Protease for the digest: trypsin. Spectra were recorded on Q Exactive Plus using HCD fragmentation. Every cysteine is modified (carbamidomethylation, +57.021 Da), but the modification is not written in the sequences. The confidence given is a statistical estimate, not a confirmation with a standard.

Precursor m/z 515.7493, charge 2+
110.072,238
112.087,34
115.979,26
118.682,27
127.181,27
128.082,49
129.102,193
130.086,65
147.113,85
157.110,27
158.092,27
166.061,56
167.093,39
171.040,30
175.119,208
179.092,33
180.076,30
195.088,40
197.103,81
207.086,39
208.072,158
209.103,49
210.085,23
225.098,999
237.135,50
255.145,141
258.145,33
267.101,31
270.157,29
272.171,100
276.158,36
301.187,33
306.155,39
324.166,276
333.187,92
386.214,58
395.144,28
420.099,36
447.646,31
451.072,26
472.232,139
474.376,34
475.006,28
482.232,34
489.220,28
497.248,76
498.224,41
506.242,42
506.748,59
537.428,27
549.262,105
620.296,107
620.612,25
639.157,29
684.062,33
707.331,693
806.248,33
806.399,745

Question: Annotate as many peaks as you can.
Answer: y1 +R 175.119 | y3 +GT 333.187 | y5 +SE 549.262 | y6 +A 620.296 | y7 +S 707.331 | y8 +V 806.399 | y9++ +H 472.232 | b2 +SH 225.098 | b3 +V 324.166 | b5 +SA 482.232 | y1-H2O 157.110 | y1-NH3 158.092 | b2-H2O 207.086 | b3-H2O 306.155 | a2 197.103 | precursor-H2O++ 506.748 | int(HV) 237.135 | int(VSA) 258.145 | Imm-H 110.072 | Imm-R-NH3 112.087

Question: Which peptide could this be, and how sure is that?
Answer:
1. SHVSASEGTR	high, 99%

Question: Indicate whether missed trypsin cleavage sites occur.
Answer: Count: 0.

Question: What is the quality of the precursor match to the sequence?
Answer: With a calculated m/z of 515.7492, the error comes to +0.1 ppm.

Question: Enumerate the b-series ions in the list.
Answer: b2, b3 and b5.

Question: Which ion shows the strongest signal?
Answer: At m/z 225.098 the ion is b2, which denotes the first 2 residues (SH), charge 1+.